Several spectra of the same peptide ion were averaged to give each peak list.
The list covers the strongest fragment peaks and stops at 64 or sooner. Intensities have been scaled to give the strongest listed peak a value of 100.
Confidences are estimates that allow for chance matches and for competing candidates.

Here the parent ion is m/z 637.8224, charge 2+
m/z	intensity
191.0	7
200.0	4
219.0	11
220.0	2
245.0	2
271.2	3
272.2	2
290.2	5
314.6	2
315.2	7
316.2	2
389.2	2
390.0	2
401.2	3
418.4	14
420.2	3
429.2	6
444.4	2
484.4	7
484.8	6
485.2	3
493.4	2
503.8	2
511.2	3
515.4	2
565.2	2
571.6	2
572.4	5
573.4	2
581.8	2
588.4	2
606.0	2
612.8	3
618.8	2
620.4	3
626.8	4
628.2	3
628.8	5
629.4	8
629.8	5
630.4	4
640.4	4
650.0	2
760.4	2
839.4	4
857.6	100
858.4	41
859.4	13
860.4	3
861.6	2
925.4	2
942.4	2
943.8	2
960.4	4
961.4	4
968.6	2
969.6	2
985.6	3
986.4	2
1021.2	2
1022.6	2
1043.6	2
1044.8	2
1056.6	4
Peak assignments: 315.2 y3, 444.4 y4, 572.4 y6, 857.6 y9, 985.6 y10, 493.4 y10^2+, 1056.6 y11, 219.0 b2, 290.2 b3, 418.4 b4, 960.4 b10, 839.4 y9-H2O, 401.2 b4-NH3, 573.4 y6 isotope, 858.4 y9 isotope, 986.4 y10 isotope
Hits: {"FAAQPSTGAEPAK": "99%"}
Modified residues: none
Elemental formula: C56H87N15O19
Calculated mass: 1273.6303 Da
Explained intensity: 58%
Bonds covered: 6 of 12

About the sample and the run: Material from Danio rerio was analysed. Fragmentation: CID. Expect fragment mass errors of up to 0.5 m/z.